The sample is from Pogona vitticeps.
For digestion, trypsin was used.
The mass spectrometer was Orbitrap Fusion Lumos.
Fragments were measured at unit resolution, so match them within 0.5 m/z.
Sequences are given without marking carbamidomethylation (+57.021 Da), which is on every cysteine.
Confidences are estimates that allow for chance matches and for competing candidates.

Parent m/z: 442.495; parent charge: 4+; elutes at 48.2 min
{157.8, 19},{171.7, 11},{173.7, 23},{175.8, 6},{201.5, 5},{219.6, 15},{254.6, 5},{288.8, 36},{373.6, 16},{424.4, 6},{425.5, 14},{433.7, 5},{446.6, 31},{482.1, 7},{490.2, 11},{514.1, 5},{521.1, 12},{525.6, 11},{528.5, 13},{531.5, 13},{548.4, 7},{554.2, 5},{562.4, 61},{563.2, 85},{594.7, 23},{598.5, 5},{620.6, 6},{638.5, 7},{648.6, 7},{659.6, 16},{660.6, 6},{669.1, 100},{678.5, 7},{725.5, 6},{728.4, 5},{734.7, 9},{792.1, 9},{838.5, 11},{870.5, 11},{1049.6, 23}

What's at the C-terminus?
The residue is arginine (R).

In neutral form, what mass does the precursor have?
1765.951 Da, calculated as (m/z − 1.00728) × 4.

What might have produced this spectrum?
ALDMPDRLPVKQDIR (confidence 99%)

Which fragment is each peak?
y4+ (531.5) | y5+ (659.6) | y9++ (563.2) | y10++ (620.6) | y11++ (669.1) | y11+++ (446.6) | y12++ (734.7) | y12+++ (490.2) | y13++ (792.1) | y7-NH3+ (838.5) | y12-H2O++ (725.5) | b5+ or y13+++ (528.5) | y5+ M+1 (660.6)